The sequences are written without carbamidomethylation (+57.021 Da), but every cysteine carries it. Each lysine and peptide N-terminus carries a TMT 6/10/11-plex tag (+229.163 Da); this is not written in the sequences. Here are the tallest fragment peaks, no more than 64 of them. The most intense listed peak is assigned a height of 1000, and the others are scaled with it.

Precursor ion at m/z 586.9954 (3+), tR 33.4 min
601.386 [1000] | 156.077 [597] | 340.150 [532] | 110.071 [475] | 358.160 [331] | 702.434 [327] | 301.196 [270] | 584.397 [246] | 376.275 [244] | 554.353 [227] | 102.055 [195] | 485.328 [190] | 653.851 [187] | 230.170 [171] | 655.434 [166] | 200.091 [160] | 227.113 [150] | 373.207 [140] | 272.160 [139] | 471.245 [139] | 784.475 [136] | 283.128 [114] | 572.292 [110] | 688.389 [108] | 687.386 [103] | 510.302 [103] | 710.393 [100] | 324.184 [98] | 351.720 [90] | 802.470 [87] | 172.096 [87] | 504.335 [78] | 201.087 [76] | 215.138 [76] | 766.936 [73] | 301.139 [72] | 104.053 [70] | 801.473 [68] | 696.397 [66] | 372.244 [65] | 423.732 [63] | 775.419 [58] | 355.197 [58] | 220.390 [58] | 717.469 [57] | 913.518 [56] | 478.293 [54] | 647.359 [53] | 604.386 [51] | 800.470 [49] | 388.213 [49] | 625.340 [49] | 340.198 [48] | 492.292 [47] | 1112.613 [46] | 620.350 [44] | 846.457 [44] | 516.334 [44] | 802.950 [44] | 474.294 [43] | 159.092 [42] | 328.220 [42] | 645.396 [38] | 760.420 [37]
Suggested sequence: AALVAEEAGAHGIIAH - 0.99
Mods: only the fixed ones
Mass error: +0.9 ppm
Intensity explained: 39%
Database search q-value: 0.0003
From protein: Pyridoxine 5'-phosphate synthase (pdxJ, A0A6P1ZJU8)
Position in protein: 28-43
Taxon: Oceanidesulfovibrio marinus
Peptide ends: one end was not made by the enzyme
Order not fixed by the main ion series: A1-A2, G9-A10
Annotated peaks: 156.08 is y1; 110.07 is Imm-H; 584.40 is b4; 102.06 is Imm-E; 485.33 is b3; 653.85 is b12 2+; 230.17 is tag ion; 655.43 is b5; 227.11 is y2; 784.48 is b6; 510.30 is y5; 710.39 is b13 2+; 324.18 is y6 2+; 766.94 is b14 2+; 372.24 is b2; 423.73 is y9 2+; 775.42 is y8; 913.52 is b7; 647.36 is y6; 388.21 is y8 2+; 625.34 is b11 2+; 340.20 is y3; 1112.61 is b10; 846.46 is y9

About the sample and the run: The analysed material came from Oceanidesulfovibrio marinus. Sample conditions: run type: fraction series; strain: CS1; material: cells. Enzymatic digestion was performed using trypsin. The fragmentation method was HCD, and the measurements were made on Q Exactive Plus.